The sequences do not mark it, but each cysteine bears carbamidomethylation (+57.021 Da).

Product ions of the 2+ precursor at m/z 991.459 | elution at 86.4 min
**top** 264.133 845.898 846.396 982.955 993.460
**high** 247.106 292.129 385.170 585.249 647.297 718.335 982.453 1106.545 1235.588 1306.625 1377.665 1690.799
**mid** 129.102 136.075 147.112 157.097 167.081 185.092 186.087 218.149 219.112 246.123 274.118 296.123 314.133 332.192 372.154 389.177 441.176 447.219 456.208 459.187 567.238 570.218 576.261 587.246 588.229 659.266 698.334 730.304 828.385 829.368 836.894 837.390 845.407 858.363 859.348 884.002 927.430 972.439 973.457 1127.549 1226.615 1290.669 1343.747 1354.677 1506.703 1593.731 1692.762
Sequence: QYPSEAAELFQAAEDNAK - near certain
Formula: C86H128N22O32
Monoisotopic mass: 1980.9065 Da
Bonds covered: 17 of 17
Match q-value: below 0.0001
Observed mass: 1980.903 Da
Ions assigned:
ion	m/z
y1-H2O	129.10
imm(Y)	136.08
y1	147.11
internal PS-CO	157.10
internal PS-H2O	167.08
internal PS	185.09
internal NA	186.09
y2	218.15
a2	264.13
b2-H2O	274.12
b2	292.13
internal PSE-H2O	296.12
internal PSE	314.13
y3	332.19
b3-NH3	372.15
internal PSEA	385.17
b3	389.18
y4	447.22
internal PSEAA	456.21
b4-NH3	459.19
y5	576.26
internal PSEAAE	585.25
b5-H2O	587.25
b5-NH3	588.23
y6	647.30
b6-NH3	659.27
y7	718.34
b7-NH3	730.30
y8-H2O	828.39
y8-NH3	829.37
y16-H2O++	836.89
y16-NH3++	837.39
y16++	845.90
y8	846.40
b8-H2O	858.36
b8-NH3	859.35
y17++	927.43
precursor-H2O++	982.45
precursor-H2O++ isotope	982.96
y9	993.46
y10	1106.55
y11	1235.59
y12	1306.63
y13	1377.67
y14	1506.70
y15	1593.73
y16	1690.80

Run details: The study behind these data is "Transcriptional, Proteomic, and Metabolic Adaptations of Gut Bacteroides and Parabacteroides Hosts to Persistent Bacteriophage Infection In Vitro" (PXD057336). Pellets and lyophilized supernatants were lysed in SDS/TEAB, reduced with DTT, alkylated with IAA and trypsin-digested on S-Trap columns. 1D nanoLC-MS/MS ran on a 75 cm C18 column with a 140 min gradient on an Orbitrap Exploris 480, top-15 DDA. The protease here was trypsin. Fragmentation was carried out by HCD, with Orbitrap Exploris 480 as the instrument.